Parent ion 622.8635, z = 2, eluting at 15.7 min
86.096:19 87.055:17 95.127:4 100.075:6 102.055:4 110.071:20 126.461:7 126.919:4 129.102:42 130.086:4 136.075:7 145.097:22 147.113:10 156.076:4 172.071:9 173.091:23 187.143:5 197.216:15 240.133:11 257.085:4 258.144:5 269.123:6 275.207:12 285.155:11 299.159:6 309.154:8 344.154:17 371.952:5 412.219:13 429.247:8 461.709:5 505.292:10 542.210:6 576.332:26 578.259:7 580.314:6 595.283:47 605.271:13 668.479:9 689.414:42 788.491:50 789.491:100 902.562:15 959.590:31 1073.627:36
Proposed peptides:
1. ATNGIVLATEKK (99%)
Modifications: none | Molecular formula: C54H97N15O18 | Calculated monoisotopic mass: 1243.7136 Da | Precursor error: -0.9 ppm | Matched intensity: 43% | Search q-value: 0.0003 | Protein match: Proteasome subunit alpha type (SMACR_06755, A0A8S8ZT95) | Residues the ladder does not order: A1-T2, N3-G4, T9-E10
Peaks accounted for: 788.49 = y7, 689.41 = y6, 129.10 = y1-H2O, 576.33 = y5, 173.09 = b2, 145.10 = a2, 86.10 = imm(L/I), 87.06 = imm(N), 344.15 = b4, 275.21 = y2, 285.16 = int NGI, 505.29 = y4, 147.11 = y1, 269.12 = b3-H2O, 102.06 = imm(E), 130.09 = y1-NH3

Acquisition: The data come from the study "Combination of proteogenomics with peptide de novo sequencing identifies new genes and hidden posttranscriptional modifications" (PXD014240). Taxon: Sordaria macrospora. Sample conditions: strain: R19027 (wild type); genotype: wild type; genome: PRJNA391581; material: mycelium; time: 7 days; medium: BMM liquid medium; method: trypsin digestion, pH 8. Peptides were generated by digestion with trypsin.